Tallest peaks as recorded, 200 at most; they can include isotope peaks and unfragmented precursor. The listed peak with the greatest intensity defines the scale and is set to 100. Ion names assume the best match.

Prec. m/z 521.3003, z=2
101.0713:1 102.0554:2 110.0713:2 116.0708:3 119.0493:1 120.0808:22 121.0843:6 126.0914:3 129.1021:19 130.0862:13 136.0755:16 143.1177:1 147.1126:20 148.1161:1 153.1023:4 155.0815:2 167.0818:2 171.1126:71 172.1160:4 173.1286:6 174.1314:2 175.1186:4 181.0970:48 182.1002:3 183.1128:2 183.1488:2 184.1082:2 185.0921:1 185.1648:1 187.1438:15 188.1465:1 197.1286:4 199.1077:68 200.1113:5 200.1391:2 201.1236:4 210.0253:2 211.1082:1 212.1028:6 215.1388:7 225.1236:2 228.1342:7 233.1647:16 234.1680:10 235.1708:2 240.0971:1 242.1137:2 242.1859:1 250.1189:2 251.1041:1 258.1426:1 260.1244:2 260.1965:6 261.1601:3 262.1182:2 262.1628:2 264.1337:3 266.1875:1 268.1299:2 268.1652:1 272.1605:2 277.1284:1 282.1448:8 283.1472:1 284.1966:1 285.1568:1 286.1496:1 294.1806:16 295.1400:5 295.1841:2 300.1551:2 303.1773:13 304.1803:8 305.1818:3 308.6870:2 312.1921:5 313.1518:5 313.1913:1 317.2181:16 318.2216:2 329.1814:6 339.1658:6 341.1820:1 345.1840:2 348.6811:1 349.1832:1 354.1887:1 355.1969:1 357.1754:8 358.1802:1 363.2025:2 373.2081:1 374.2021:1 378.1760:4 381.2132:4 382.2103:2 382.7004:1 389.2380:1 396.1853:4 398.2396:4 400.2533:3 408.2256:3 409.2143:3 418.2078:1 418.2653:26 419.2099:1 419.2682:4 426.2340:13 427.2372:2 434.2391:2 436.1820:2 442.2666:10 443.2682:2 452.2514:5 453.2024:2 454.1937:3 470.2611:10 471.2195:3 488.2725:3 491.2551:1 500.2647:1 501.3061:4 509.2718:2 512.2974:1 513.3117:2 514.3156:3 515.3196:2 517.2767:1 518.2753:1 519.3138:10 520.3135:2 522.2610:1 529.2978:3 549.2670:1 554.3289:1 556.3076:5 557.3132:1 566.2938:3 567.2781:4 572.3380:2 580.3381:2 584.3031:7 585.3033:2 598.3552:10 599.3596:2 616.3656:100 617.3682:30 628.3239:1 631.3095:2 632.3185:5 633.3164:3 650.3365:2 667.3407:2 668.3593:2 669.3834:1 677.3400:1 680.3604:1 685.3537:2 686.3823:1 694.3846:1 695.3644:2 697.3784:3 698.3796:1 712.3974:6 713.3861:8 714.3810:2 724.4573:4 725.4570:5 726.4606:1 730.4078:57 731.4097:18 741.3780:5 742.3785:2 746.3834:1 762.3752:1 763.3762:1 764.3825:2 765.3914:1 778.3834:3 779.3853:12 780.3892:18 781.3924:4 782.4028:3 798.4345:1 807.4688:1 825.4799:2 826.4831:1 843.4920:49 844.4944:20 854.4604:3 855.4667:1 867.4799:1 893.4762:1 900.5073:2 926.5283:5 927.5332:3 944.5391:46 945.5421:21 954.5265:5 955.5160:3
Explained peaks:
- 147.1126: y1
- 260.1965: y2
- 317.2181: y3
- 418.2653: y4
- 519.3138: y5
- 616.3656: y6
- 308.6870: y6^2+
- 730.4078: y7
- 843.4920: y8
- 944.5391: y9
- 199.1077: b2
- 312.1921: b3
- 426.2340: b4
- 129.1021: y1-H2O
- 130.0862: y1-NH3
- 242.1859: y2-H2O
- 400.2533: y4-H2O
- 501.3061: y5-H2O
- 598.3552: y6-H2O
- 712.3974: y7-H2O
- 713.3861: y7-NH3
- 825.4799: y8-H2O
- 926.5283: y9-H2O
- 181.0970: b2-H2O
- 294.1806: b3-H2O
- 408.2256: b4-H2O
- 171.1126: a2
- 284.1966: a3
- 398.2396: a4
- 512.2974: precursor-H2O^2+
- 184.1082: internal NP-CO
- 187.1438: internal TI-CO
- 197.1286: internal TI-H2O
- 200.1391: internal IN-CO
- 212.1028: internal NP
- 215.1388: internal TI
- 228.1342: internal IN
- 242.1137: internal TTG-H2O
- 260.1244: internal TTG
- 272.1605: internal TGL
- 282.1448: internal PTT-H2O
- 295.1400: internal NPT-H2O
- 300.1551: internal PTT
- 313.1518: internal NPT
- 329.1814: internal TIN
- 357.1754: internal PTTG
- 373.2081: internal TTGL
- 470.2611: internal PTTGL
- 148.1161: y1 isotope
- 172.1160: a2 isotope
- 182.1002: b2-H2O isotope
- 188.1465: internal TI-CO isotope
- 200.1113: b2 isotope
- 283.1472: internal PTT-H2O isotope
- 295.1841: b3-H2O isotope
- 318.2216: y3 isotope
- 358.1802: internal PTTG isotope
- 419.2682: y4 isotope
- 427.2372: b4 isotope
- 520.3135: y5 isotope
- 599.3596: y6-H2O isotope
- 617.3682: y6 isotope
- 731.4097: y7 isotope
- 826.4831: y8-H2O isotope
- 844.4944: y8 isotope
- 927.5332: y9-H2O isotope
- 945.5421: y9 isotope
Match: PTINPTTGLK (99%)
Chemical formula: C46H80N12O15; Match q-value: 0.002; Measured neutral mass: 1040.586 Da; Specificity: one end was not made by the enzyme; Stretches of unproven order: none

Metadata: The sample derives from Dreissena rostriformis bugensis. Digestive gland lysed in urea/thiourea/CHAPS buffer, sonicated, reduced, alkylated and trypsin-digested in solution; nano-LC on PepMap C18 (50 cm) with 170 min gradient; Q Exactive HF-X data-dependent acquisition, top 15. Recorded for this sample: material: digestive gland. Proteolysis: trypsin. Analysis was carried out on Q Exactive HF-X.